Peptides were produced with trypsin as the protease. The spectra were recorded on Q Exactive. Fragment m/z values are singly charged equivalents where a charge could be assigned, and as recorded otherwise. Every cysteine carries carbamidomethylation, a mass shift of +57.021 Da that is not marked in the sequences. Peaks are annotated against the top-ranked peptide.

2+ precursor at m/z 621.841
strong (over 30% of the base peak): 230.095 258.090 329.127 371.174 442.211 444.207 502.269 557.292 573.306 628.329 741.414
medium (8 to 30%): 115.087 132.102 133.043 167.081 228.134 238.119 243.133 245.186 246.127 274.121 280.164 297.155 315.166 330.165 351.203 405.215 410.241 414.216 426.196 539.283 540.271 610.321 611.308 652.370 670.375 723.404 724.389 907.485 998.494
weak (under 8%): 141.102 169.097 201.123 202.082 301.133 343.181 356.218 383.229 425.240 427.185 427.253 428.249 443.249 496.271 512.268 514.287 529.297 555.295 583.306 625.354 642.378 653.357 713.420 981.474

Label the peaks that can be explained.
y1 132.102
y2 245.186
y3 405.215
y4 502.269
y5 573.306
b2 228.134
b3 315.166
b4 428.249
b5 557.292
b6 670.375
b7 741.414
b9 998.494
b3-H2O 297.155
b4-H2O 410.241
b5-H2O 539.283
b5-NH3 540.271
b6-H2O 652.370
b7-H2O 723.404
b7-NH3 724.389
b9-NH3 981.474
a5 529.297
a6 642.378
a7 713.420
int. AP-CO 141.102
int. AP 169.097
int. SI 201.123
int. NS 202.082
int. PC-CO 230.095
int. IE 243.133
int. CL-CO 246.127
int. PC 258.090
int. CL 274.121
int. APC 329.127
int. SIE 330.165
int. IEI 356.218
int. PCL 371.174
int. IEIA 427.253
int. IAPC 442.211
int. SIEI 443.249
int. NSIE 444.207
immonium C(cam) 133.043

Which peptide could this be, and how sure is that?
INSIEIAPCLL, almost certain

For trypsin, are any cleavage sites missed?
None were missed.

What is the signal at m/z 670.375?
What appears at m/z 670.375 is b6, namely the first 6 residues (INSIEI), charge 1+.

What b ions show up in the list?
b2, b3, b4, b5, b6, b7 and b9.